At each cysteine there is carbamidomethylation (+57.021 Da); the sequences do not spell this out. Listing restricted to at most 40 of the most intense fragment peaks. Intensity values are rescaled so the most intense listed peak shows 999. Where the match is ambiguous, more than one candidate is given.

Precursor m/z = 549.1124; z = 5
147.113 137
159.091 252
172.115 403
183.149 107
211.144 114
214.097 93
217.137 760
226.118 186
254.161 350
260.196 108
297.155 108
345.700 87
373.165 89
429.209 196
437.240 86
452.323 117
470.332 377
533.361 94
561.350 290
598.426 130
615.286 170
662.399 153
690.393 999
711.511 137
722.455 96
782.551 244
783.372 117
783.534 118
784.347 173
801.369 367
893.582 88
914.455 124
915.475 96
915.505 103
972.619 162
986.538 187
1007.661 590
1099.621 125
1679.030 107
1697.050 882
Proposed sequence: MIWWANKDPRPPLEPQAIKPILK (prob. 90%)
Error: +0.2 ppm
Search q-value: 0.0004
Precursor neutral mass: 2740.526 Da
Stretches of unproven order: M1-D8, P9-R10, P11-E14, P15-Q16, P20-I21
Peak assignments: y1 at 147.113; y2 at 260.196; y4 at 470.332; y5 at 598.426; y6 at 711.511; y7 at 782.551; y9 at 1007.661; y13^2 at 722.455; y15 at 1697.050; y4-H2O at 452.323; y8-NH3 at 893.582; y15-H2O at 1679.030; a2 at 217.137; int PL-CO at 183.149; int PL at 211.144; int PQ at 226.118; int PR at 254.161; int PQA at 297.155; int WW at 373.165; int ANKD at 429.209; int PPLE at 437.240; int PRPPL at 561.350; int PRPPLE at 690.393; W immonium at 159.091

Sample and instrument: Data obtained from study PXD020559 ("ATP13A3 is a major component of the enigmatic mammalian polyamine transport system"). Sample: Cricetulus griseus. Proteolysis was carried out with trypsin. The data come from Q Exactive HF. The peak lists were processed by MaxQuant, which moves fragments of known charge to their 1+ m/z.